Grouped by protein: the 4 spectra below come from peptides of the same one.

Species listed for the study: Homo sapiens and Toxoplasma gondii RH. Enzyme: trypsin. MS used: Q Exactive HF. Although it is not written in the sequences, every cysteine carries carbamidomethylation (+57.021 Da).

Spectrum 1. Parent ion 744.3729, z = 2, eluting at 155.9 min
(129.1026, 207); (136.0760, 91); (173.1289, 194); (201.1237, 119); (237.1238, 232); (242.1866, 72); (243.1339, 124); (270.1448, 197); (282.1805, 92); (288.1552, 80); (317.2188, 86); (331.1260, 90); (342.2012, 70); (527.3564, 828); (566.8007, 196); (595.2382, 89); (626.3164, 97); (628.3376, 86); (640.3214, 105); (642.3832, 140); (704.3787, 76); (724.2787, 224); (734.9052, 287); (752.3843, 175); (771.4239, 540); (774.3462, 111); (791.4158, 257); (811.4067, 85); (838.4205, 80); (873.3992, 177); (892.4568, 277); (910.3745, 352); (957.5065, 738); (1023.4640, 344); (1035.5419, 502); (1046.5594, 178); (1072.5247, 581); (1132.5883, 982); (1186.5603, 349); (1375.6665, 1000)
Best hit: SLTNDWEDPLAVK
Assignment confidence: confident, 99%
Matched peaks: {"y5+": 527.3564, "y8+": 957.5065, "y9+": 1072.5247, "y7+": 771.4239, "y1-H2O+": 129.1026, "a2+": 173.1289, "y6+": 642.3832, "b2+": 201.1237, "internal PLA": 282.1805, "internal TND": 331.1260, "y3+": 317.2188}
Probable co-eluting peptide: TYQSTVLELKPVQGGDESIKPGKLELSVECCQK, charge 5, m/z 744.98; its peaks: y4+ 595.2382, y5+ 724.2787, y7+ 910.3745, y8+ 1023.4640, b9+ 1035.5419

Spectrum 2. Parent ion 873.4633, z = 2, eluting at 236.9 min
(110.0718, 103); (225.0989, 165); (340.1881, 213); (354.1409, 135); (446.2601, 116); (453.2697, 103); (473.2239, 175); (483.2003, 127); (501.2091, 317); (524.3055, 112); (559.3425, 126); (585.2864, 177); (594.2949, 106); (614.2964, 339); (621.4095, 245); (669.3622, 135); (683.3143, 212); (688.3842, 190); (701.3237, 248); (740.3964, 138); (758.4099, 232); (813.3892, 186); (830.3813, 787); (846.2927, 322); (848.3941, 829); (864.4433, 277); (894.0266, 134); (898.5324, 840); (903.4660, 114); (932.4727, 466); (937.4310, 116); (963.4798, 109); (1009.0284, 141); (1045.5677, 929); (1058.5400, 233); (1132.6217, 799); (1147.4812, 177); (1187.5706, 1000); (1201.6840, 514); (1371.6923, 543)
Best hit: HSEFISFPIELAVEK
Assignment confidence: confident, 99%
Matched peaks: {"b10+": 1187.5706, "y8+": 898.5324, "b7+": 848.3941, "y10+": 1132.6217, "b7-H2O+": 830.3813, "b12+": 1371.6923, "b5+": 614.2964, "b4+": 501.2091, "prec-H2O++": 864.4433, "b6+": 701.3237, "b9+": 1058.5400, "internal PIE": 340.1881, "b6-H2O+": 683.3143, "y6+": 688.3842, "b10-H2O++": 585.2864, "b8++": 473.2239, "b2+": 225.0989, "b3+": 354.1409, "b4-H2O+": 483.2003, "y5+": 559.3425, "y4+": 446.2601, "internal PIELA": 524.3055, "b10++": 594.2949, "internal PIEL": 453.2697, "imm(H)": 110.0718}

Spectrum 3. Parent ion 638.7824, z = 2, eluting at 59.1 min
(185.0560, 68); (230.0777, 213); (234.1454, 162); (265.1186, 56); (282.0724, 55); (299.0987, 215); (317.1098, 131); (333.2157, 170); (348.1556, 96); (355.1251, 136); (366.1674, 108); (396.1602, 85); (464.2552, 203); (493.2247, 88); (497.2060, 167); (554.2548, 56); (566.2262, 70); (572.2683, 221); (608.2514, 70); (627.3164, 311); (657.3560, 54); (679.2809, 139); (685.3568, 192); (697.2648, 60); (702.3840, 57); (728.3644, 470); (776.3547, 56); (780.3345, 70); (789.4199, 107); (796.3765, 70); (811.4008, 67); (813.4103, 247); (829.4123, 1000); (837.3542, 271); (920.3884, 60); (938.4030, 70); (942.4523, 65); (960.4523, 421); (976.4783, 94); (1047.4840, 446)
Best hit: DNSMTTYMVSK
Assignment confidence: confident, 99%
Matched peaks: {"y7+": 829.4123, "y6+": 728.3644, "y9+": 1047.4840, "y8+": 960.4523, "y5+": 627.3164, "y10-H2O++": 572.2683, "b3-H2O+": 299.0987, "b2+": 230.0777, "y4+": 464.2552, "y3+": 333.2157, "internal MTTY": 497.2060, "y2+": 234.1454, "b3+": 317.1098, "internal TTY": 366.1674, "internal TTY-H2O": 348.1556, "internal TYM": 396.1602, "y7-H2O+": 811.4008, "y8-H2O+": 942.4523, "internal TY": 265.1186}

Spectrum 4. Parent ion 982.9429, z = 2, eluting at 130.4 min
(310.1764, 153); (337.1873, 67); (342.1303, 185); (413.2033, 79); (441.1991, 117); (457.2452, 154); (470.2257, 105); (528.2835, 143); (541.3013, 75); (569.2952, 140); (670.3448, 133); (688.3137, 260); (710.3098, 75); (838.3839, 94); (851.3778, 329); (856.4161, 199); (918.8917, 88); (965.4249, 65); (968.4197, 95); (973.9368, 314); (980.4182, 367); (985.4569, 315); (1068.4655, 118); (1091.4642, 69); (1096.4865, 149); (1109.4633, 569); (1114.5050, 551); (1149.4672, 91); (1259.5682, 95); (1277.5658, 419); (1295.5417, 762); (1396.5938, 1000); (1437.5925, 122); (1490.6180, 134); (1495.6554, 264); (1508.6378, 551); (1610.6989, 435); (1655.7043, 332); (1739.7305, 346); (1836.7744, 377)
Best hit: KPEDVTWEEYCAFYK
Assignment confidence: confident, 99%
Matched peaks: {"y10+": 1396.5938, "y9+": 1295.5417, "y8+": 1109.4633, "b9+": 1114.5050, "b12+": 1508.6378, "y12+": 1610.6989, "b10+": 1277.5658, "y14+": 1836.7744, "y7+": 980.4182, "y13+": 1739.7305, "b13+": 1655.7043, "y6+": 851.3778, "b8+": 985.4569, "prec-H2O++": 973.9368, "y11+": 1495.6554, "y5+": 688.3137, "b7+": 856.4161, "internal PED": 342.1303, "y3+": 457.2452, "y2+": 310.1764, "b9-H2O+": 1096.4865, "y4+": 528.2835, "b5+": 569.2952, "b12-H2O+": 1490.6180, "b6+": 670.3448, "b11+": 1437.5925, "internal PEDV": 441.1991, "b4+": 470.2257, "b10-H2O+": 1259.5682, "y14++": 918.8917, "a5+": 541.3013, "b3-H2O+": 337.1873}

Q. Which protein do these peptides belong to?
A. Heat shock protein 90 (BN1205_082150, A0A0F7V6Y1, Toxoplasma gondii).

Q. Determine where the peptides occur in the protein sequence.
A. HSEFISFPIELAVEK (199-213), KPEDVTWEEYCAFYK (277-291), SLTNDWEDPLAVK (292-304), DNSMTTYMVSK (598-608).

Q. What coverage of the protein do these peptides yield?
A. The covered part amounts to 54 of 708 residues (8%).